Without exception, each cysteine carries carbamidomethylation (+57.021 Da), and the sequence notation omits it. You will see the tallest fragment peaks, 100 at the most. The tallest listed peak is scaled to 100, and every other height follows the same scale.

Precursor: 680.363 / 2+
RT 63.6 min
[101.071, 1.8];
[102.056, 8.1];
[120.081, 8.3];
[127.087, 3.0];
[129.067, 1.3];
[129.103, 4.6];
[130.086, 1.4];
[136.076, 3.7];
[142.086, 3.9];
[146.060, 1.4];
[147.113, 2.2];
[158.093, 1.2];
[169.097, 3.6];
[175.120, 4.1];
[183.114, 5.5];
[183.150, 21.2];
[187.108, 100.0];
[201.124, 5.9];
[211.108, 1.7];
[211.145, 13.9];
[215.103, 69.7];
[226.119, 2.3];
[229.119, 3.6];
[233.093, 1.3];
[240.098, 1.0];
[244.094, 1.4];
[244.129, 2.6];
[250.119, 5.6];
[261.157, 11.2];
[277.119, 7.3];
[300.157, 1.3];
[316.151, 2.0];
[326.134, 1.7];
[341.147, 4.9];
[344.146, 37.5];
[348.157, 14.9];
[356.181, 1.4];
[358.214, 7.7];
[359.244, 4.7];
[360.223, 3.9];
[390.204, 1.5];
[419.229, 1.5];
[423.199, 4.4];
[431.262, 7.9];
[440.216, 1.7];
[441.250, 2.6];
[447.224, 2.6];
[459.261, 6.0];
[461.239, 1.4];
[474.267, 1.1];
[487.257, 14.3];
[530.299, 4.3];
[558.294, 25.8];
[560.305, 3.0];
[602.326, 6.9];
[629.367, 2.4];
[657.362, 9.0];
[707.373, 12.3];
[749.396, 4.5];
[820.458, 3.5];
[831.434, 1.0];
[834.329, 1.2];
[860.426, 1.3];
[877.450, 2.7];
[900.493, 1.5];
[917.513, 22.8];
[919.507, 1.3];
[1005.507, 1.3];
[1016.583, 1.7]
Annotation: [(147.113, "y1+"), (261.157, "y2+"), (360.223, "y3+"), (431.262, "y4+"), (560.305, "y5+"), (707.373, "y6+"), (820.458, "y7+"), (917.513, "y8+"), (459.261, "y8++"), (1016.583, "y9+"), (215.103, "b2+"), (344.146, "b3+"), (129.103, "y1-H2O+"), (130.086, "y1-NH3+"), (244.129, "y2-NH3+"), (900.493, "y8-NH3+"), (326.134, "b3-H2O+"), (187.108, "a2+"), (316.151, "a3+"), (183.150, "int PI-CO"), (201.124, "int VE-CO"), (211.108, "int VE-H2O"), (211.145, "int PI"), (229.119, "int VE"), (277.119, "int FE"), (300.157, "int EAV"), (348.157, "int FEA"), (358.214, "int PIF"), (390.204, "int IFE"), (447.224, "int FEAV"), (461.239, "int IFEA"), (487.257, "int PIFE"), (558.294, "int PIFEA"), (657.362, "int PIFEAV"), (102.056, "E immonium"), (120.081, "F immonium")]
Peptide call: DVEVPIFEAVNK, almost certain, 99%
PTMs: none
Elemental formula: C62H98N14O20
Intensity explained: 83%
Further peaks fit a co-eluting peptide: NYTDPNEVVQQFGADALR, charge 3, m/z 679.66; its peaks: y1+ 175.120, y4+ 474.267, y6+ 602.326, y7+ 749.396, b7+ 834.329, y8+ 877.450, y9+ 1005.507

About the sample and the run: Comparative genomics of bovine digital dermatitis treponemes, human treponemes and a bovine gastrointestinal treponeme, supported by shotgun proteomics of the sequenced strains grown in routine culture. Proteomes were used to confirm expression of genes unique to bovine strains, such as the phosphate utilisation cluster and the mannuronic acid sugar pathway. Digestion enzyme: trypsin. Tandem mass spectra were obtained on Q Exactive.